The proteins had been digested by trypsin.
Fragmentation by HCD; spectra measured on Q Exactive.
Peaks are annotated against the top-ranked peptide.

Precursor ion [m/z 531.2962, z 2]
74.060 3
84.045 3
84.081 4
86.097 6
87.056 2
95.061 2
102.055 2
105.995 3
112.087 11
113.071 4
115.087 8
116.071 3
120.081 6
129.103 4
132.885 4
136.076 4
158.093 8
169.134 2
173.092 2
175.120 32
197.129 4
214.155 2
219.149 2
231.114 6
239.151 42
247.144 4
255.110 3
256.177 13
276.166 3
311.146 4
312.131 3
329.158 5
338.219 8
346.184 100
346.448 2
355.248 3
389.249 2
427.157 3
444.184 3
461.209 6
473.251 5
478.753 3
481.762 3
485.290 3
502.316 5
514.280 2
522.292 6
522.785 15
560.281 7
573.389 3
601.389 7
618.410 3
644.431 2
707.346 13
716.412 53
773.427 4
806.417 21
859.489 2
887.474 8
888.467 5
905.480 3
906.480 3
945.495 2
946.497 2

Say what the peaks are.
- 175.120: y_1 +R
- 346.184: y_3 +GN
- 461.209: y_4 +D
- 560.281: y_5 +V
- 707.346: y_6 +F
- 806.417: y_7 +V
- 481.762: y_8++ +R
- 256.177: b_2 +VR
- 355.248: b_3 +V
- 502.316: b_4 +F
- 601.389: b_5 +V
- 716.412: b_6 +D
- 773.427: b_7 +G
- 887.474: b_8 +N
- 158.093: y_1-NH3
- 329.158: y_3-NH3
- 444.184: y_4-NH3
- 945.495: y_8-NH3
- 473.251: y_8-NH3++
- 239.151: b_2-NH3
- 338.219: b_3-NH3
- 485.290: b_4-NH3
- 573.389: a_5
- 522.292: parent-H2O++
- 522.785: parent-NH3++
- 219.149: VF-CO internal
- 247.144: VF internal
- 87.056: imm N
- 112.087: imm R-NH3
- 120.081: imm F
- 946.497: y_8-NH3 isotope

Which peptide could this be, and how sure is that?
VRVFVDGNR
Probability: 0.99

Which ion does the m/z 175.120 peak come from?
m/z 175.120 is y_1: the last residue (R), charge 1+.